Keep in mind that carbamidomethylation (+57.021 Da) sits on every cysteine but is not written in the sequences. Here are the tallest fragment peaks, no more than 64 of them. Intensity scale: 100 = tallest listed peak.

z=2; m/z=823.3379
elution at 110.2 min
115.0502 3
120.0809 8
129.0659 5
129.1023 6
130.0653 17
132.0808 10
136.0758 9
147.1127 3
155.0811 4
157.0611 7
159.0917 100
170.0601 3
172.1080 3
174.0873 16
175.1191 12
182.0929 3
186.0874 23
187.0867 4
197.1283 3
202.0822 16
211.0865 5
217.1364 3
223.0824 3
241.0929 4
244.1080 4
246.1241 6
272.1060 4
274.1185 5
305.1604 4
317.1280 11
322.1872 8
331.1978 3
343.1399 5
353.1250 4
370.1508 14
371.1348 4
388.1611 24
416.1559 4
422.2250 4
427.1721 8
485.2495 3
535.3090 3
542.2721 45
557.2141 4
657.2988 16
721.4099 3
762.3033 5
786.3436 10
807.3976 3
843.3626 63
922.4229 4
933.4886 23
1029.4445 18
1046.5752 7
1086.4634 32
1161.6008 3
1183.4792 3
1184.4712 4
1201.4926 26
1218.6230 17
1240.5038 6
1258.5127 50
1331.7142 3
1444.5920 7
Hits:
1. NSWGN(deam)GWGEDGYFR	almost certain, 99%
Modifications: deamidation on N5 | Elemental formula: C74H92N20O24 | Calculated mass: 1644.6593 Da | Precursor error: +1.2 ppm | Cleavages seen: 12 of 13 | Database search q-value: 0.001 | From protein: Dipeptidyl peptidase 1 (A0A8C4NQH2) | Observed mass: 1644.661 Da | Residues the ladder does not order: N1-S2
Annotated peaks:
mz,ion
159.0917,imm W
843.3626,y7
1258.5127,y11
542.2721,y4
1086.4634,y9
1201.4926,y10
388.1611,b3
1029.4445,y8
657.2988,y5
202.0822,b2
174.0873,a2
370.1508,b3-H2O
175.1191,y1
786.3436,y6
136.0758,imm Y
322.1872,y2
427.1721,b4-H2O
120.0809,imm F
1444.5920,y12
246.1241,SW-CO internal
1240.5038,y11-H2O
274.1185,SW internal
416.1559,WGN(deam)G internal
305.1604,y2-NH3
244.1080,WG internal
371.1348,b3-NH3
1184.4712,y10-NH3
1183.4792,y10-H2O
485.2495,y3

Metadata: The analysed material came from Dicentrarchus labrax. Sample conditions: material: liver; time: 85 days of feeding. The proteins were cleaved with trypsin. The measurements were made on Q Exactive.